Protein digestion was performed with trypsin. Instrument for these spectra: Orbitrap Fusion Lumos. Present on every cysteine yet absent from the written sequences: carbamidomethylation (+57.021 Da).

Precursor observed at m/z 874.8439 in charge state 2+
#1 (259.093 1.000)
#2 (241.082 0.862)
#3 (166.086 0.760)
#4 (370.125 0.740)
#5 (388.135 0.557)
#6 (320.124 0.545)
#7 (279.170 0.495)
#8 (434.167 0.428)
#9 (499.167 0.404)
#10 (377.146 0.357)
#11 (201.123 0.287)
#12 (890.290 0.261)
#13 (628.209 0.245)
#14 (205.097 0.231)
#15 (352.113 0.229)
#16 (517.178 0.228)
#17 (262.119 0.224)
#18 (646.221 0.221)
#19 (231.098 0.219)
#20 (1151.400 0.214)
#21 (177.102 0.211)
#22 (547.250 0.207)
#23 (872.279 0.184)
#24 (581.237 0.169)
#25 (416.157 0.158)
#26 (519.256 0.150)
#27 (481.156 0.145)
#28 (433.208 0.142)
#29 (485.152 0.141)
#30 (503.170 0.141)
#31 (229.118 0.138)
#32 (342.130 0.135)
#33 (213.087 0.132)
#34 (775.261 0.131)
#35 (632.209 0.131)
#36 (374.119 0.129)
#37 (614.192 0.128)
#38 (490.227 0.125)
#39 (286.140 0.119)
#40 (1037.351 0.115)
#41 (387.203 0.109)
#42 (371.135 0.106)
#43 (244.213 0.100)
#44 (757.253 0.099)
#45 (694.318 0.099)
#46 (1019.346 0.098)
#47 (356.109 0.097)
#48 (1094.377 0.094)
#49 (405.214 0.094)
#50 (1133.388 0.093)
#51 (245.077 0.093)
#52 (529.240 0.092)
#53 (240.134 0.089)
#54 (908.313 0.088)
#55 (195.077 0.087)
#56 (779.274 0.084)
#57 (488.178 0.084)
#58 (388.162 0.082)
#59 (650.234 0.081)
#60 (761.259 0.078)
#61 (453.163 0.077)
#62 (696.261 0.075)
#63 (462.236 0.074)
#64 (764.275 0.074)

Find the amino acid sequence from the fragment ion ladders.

The precursor is at m/z 874.8439, its charge is 2+, and its neutral mass is 1747.673 Da.

In the b series, reading runs from the N-terminus and begins at a proton (1.007):
b2 259.093: +258.086 = tentatively E + E
b3 388.135: +129.042 = E
b4 517.178: +129.043 = E
b5 646.221: +129.043 = E
b6 775.261: +129.040 = E
b7 890.290: +115.029 = D
b8 1037.351: +147.061 = F
b9 1094.377: +57.026 = G
b10 1151.400: +57.023 = G
Delta (MH+ - H2O - last b): 579.27 = an unassigned stretch

Putting the steps together: (258.086 Da)EEEEDFGG(579.27 Da). This is not a full sequence.

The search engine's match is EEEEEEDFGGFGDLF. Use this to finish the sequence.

258.086 = EE (calculated 258.085)
579.27 = FGDLF (calculated 579.269)
Whole peptide: calculated 1747.674 Da, measured 1747.673.

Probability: 0.99
Peak annotations: y1 at 166.086, y2 at 279.170, b2 at 259.093, b3 at 388.135, b4 at 517.178, b5 at 646.221, b6 at 775.261, b7 at 890.290, b8 at 1037.351, b9 at 1094.377, b10 at 1151.400, y4-H2O at 433.208, y7-H2O at 694.318, b2-H2O at 241.082, b3-H2O at 370.125, b4-H2O at 499.167, b5-H2O at 628.209, b6-H2O at 757.253, b7-H2O at 872.279, b8-H2O at 1019.346, b10-H2O at 1133.388, a2 at 231.098, internal FG-CO at 177.102, internal DL-CO at 201.123, internal FG at 205.097, internal DL at 229.118, internal ED at 245.077, internal FGG at 262.119, internal GDL at 286.140, internal DFG at 320.124, internal EED-H2O at 356.109, internal EED at 374.119, internal DFGG at 377.146